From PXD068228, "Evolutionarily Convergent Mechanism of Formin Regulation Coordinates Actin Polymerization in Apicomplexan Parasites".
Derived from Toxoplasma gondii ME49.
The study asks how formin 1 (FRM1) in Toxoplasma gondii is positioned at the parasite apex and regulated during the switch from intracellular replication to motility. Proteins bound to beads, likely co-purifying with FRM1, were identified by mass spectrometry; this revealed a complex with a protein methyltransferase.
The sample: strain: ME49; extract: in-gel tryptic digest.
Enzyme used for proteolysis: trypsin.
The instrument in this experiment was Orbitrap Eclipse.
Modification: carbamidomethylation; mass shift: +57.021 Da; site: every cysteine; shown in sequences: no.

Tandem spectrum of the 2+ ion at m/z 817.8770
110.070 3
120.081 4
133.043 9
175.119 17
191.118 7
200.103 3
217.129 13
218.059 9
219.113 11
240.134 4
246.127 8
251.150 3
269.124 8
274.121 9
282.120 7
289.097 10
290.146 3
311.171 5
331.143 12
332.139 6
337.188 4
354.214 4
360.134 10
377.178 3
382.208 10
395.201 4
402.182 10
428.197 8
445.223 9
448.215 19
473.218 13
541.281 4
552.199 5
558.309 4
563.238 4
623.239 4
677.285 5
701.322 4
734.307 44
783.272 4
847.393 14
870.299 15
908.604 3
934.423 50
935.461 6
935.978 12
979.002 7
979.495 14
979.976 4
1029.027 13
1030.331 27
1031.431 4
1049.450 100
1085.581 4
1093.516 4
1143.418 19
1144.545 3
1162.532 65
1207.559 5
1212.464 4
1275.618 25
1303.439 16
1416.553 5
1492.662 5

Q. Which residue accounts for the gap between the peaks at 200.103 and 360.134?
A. Spacing 160.031 -> cysteine (C) with carbamidomethylation, residue mass 160.031.

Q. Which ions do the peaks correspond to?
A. 1049.450 -> y10; 1162.532 -> y11; 934.423 -> y9; 734.307 -> y7; 1275.618 -> y12; 448.215 -> y4; 175.119 -> y1; 847.393 -> y8; 473.218 -> b5; 331.143 -> int GCL; 289.097 -> int AGC; 402.182 -> int AGCL; 360.134 -> b4; 218.059 -> int GC; 274.121 -> int CL; 445.223 -> a5; 133.043 -> imm. C(cam); 246.127 -> int CL-CO; 332.139 -> a4; 1492.662 -> y14; 677.285 -> y6; 1031.431 -> y10-H2O; 701.322 -> b7; 563.238 -> y5; 200.103 -> b3; 377.178 -> y3; 290.146 -> y2

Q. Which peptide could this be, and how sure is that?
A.
1. AAGCLIDSLGNDASDR (confidence 99%)